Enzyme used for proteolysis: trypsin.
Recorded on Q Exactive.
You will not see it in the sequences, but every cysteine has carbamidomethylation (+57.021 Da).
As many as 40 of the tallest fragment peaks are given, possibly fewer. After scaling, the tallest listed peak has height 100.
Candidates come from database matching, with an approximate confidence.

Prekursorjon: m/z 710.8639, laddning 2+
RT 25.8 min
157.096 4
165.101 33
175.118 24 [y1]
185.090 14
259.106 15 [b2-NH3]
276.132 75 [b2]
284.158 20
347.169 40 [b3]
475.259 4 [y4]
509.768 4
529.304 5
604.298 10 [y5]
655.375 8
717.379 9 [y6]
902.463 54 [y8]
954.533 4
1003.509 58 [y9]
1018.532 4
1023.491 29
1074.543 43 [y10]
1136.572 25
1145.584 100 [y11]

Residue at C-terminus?
It is arginine (R).

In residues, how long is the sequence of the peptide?
Residue count: 13.

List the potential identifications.
FQAATGQLEQTAR
Match probability: 99%

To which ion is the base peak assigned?
m/z 1145.584 = y11; the last 11 residues (AATGQLEQTAR), charge 1+.

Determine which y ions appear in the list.
y1, y4, y5, y6, y8, y9, y10 and y11.

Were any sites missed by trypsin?
No.

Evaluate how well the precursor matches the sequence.
The m/z calculates to 710.8626, so the error is +1.8 ppm.